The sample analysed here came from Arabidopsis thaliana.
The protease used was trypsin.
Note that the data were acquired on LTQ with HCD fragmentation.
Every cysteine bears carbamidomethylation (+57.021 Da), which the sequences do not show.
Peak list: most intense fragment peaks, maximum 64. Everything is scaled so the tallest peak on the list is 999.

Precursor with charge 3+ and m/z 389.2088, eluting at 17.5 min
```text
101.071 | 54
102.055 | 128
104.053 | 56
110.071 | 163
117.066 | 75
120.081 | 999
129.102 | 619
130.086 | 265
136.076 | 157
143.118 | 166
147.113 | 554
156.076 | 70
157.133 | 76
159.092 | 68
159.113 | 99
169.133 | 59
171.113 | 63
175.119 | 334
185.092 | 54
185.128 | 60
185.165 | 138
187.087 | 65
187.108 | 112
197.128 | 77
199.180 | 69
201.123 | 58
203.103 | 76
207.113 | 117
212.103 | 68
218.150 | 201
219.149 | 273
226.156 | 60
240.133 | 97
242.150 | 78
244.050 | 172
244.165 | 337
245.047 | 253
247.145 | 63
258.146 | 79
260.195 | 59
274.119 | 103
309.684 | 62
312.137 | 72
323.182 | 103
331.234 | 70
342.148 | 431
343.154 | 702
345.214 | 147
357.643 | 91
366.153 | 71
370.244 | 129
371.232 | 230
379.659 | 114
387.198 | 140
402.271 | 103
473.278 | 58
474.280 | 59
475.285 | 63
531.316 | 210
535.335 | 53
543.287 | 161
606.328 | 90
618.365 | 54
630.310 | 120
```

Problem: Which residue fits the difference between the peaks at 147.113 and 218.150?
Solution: Between the peaks lies a gap of 71.037, matching alanine (A), for which the residue mass is 71.037.

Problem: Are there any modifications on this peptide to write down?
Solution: No.

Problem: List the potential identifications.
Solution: TEKEFEALAK
Conf.: near certain, 99%

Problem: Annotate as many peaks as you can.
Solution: 102.055 -> immonium E, 120.081 -> immonium F, 129.102 -> y1-H2O, 130.086 -> y1-NH3, 147.113 -> y1, 201.123 -> y2-NH3, 203.103 -> a2, 218.150 -> y2, 331.234 -> y3, 402.271 -> y4, 531.316 -> y5

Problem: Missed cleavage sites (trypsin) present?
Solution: Missed cleavage count: 1; located after K3.

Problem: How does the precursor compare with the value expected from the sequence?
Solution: From the calculated m/z, 389.2082, an error of +1.6 ppm follows.

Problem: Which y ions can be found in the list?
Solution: y1, y2, y3, y4 and y5.